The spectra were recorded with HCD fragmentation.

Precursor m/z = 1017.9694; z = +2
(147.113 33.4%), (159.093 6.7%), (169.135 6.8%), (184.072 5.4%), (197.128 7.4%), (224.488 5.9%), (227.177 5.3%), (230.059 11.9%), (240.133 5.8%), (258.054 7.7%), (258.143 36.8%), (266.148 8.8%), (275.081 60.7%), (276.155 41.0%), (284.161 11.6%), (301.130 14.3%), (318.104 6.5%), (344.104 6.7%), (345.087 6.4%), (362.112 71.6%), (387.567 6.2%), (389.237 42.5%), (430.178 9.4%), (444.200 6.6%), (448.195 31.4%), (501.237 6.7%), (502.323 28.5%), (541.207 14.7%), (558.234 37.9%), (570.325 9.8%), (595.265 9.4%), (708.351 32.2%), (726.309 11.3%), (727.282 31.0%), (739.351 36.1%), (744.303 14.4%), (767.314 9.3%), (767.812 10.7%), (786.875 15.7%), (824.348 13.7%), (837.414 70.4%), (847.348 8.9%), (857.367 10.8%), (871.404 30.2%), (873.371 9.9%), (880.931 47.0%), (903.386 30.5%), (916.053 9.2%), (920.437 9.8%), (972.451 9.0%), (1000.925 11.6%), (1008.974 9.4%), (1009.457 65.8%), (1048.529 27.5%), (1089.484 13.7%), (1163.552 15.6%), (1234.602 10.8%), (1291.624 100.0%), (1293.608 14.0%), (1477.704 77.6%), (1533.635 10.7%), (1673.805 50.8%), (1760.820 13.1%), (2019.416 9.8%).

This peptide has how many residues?
17 residues in total.

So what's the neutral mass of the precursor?
The calculation (m/z − 1.00728) × 2 returns 2033.924 Da.

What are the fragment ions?
y1 at 147.11; y2 at 276.16; y3 at 389.24; y4 at 502.32; y7 at 920.44; y8 at 1048.53; y9 at 1163.55; y10 at 1234.60; y11 at 1291.62; y12 at 1477.70; y12(2+) at 739.35; y14 at 1673.81; y14(2+) at 837.41; y15 at 1760.82; y15(2+) at 880.93; b2 at 275.08; b3 at 362.11; b5 at 558.23; b6 at 744.30; b13 at 1533.64; b13(2+) at 767.31; y2-18 at 258.14; b2-17 at 258.05; b3-18 at 344.10; b3-17 at 345.09; b5-17 at 541.21; b6-18 at 726.31; b6-17 at 727.28; b15-18(2+) at 871.40; parent-18(2+) at 1008.97; parent-17(2+) at 1009.46; internal PV-28 at 169.14; internal PV at 197.13; internal LL at 227.18; internal SPV-18 at 266.15; internal SPV at 284.16; immonium W at 159.09; b13(2+) iso1 at 767.81

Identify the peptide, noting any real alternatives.
C(cam)NSPVWGADKC(cam)EELLEK (prob. 99%)